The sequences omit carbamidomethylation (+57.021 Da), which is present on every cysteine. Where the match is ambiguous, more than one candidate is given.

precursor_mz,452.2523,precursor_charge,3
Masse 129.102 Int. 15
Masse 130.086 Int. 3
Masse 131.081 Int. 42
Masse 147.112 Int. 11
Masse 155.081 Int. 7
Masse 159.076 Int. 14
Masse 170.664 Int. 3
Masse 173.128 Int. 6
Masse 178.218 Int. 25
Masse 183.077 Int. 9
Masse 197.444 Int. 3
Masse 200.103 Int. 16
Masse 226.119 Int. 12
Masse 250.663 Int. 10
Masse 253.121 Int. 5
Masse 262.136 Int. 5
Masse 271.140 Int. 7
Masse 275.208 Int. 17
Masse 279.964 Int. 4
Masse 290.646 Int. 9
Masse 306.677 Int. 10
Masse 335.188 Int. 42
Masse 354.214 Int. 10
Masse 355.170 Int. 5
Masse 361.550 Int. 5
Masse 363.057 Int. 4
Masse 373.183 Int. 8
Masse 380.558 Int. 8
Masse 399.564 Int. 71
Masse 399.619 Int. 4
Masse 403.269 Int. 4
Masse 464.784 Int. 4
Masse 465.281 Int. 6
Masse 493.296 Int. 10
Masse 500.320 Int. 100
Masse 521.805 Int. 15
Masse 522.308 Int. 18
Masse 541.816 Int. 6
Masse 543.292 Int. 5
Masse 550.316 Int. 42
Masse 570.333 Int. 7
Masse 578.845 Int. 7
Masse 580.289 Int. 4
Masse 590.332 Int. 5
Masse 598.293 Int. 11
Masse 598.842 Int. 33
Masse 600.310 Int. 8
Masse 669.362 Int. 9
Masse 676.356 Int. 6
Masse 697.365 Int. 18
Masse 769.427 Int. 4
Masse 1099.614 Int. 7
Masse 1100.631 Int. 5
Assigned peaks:
  147.11 y1 +K
  275.21 y2 +K
  403.27 y3 +Q
  500.32 y4 +P
  250.66 y4^2
  464.78 y7^2 +SK[GG]V
  493.30 y8^2 +G
  521.81 y9^2 +G
  1099.61 y10 +G
  550.32 y10^2
  598.84 y11^2 +P
  399.56 y11^3
  159.08 b2 +SA
  129.10 y1-H2O
  130.09 y1-NH3
  590.33 y11-NH3^2
  131.08 a2
  155.08 int(PG)
  226.12 int(PQ)
  354.21 int(PQK)
  598.29 int(PGGGSK[GG])
  522.31 y9^2 iso1
First choice: SAPGGGSK[GG]VPQKK
Match confidence: confident
Modified residues: a diglycine remnant of ubiquitin on K8 | Theoretical neutral mass: 1353.7365 Da | Matched intensity: 64% | Bond coverage: 9 of 12 | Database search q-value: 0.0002 | Protein: Nucleophosmin (NPM1, P06748) | Residues: 143-155 | Species: Homo sapiens | Order not fixed by the main ion series: S1-A2, S7-V9

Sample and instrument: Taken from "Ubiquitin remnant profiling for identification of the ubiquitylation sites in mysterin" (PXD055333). Taxon: Homo sapiens. Sample conditions: strain: HEK293T; material: cells; genotype: mysterin RING finger mutant (H4014N) overexpression; extract: K-ε-GG ubiquitin remnant peptide enrichment. Digest: trypsin. The measurements used Orbitrap Fusion Lumos as the mass spectrometer and HCD for fragmentation.